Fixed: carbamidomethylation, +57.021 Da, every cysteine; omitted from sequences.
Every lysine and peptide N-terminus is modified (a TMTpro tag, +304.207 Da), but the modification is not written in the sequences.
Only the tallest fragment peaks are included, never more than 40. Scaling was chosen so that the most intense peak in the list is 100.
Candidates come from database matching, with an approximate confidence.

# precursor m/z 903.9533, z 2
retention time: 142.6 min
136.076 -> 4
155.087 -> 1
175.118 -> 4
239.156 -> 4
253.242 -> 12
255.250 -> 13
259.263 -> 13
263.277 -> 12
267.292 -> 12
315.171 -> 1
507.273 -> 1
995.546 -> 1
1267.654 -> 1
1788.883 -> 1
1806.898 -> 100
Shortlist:
- SDFNYIENLMTR [low, 60%]
Precursor neutral mass: 1805.892 Da
Fragment annotation:
136.076: immonium Y
175.118: y1
507.273: b2
1806.898: precursor

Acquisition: Biological source: Cricetulus griseus. Proteins were digested with trypsin. The instrument used was timsTOF Pro.